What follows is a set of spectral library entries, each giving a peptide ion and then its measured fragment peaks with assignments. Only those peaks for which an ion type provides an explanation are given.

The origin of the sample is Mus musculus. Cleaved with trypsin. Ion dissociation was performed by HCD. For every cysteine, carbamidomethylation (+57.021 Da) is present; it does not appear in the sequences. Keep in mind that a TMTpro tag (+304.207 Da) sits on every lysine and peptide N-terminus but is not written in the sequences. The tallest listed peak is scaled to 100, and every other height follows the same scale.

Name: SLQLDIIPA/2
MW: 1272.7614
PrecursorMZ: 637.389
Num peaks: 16
187.11 88 y2
201.12 2 internal-LD-CO
229.12 6 internal-LD
242.15 1 internal-LQ
300.19 2 y3
357.18 2 internal-QLD
392.25 5 b1
505.33 13 b2
605.40 1 a3
633.39 26 b3
746.47 8 b4
861.50 100 b5
946.59 6 a6
974.58 57 b6
1059.67 3 a7
1087.67 31 b7
Est. probability: 0.99

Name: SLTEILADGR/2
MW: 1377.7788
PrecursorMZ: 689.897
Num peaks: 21
158.09 7 y1-NH3
175.12 6 y1
215.11 5 y2-NH3
232.14 100 y2
305.21 3 tag ion
330.14 4 y3-NH3
347.17 4 y3
392.25 9 b1
505.33 3 b2
531.29 3 y5
606.38 3 b3
644.37 9 y6
680.89 7 p-H2O(2+)
735.42 23 b4
773.42 3 y7
848.51 21 b5
874.46 5 y8
961.59 11 b6
987.55 6 y9
1032.62 5 b7
1147.65 40 b8
Est. probability: 0.99